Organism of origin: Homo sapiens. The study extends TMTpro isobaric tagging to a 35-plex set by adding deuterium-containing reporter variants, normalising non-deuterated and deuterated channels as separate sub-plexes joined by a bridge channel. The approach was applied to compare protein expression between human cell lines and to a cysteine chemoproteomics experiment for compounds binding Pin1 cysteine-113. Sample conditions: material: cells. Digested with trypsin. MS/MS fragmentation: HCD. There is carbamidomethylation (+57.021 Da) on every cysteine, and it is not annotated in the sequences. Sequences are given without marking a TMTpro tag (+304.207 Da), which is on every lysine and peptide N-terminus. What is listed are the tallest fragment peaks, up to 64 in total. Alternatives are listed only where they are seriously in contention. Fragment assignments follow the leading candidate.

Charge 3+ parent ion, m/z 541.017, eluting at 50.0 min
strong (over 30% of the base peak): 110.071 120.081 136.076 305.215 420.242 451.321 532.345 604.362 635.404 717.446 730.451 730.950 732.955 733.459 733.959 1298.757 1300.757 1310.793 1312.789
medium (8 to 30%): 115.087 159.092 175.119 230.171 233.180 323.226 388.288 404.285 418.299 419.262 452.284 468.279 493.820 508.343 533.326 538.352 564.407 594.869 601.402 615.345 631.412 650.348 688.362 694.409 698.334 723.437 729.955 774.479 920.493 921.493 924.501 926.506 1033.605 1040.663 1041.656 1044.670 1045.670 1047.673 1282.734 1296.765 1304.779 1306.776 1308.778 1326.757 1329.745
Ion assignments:
y1 +K 451.321
y2 +S 538.352
y3 +P 635.404
y8 2+ 601.402
b1 +D 420.242
b2 +L 533.326
b3 +A 604.362
b4 +L 717.446
b6 2+ +LR 493.820
y4-NH3 774.479
cleaved tag 305.215
First choice: DLALLRPSK
How sure: secure
Modified residues: only the fixed ones; Formula: C61[13C]14H131N15[15N]4O19; Bonds covered: 7 of 8; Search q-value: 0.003; Neutral mass: 1620.029 Da; Residues the ladder does not order: L5-R6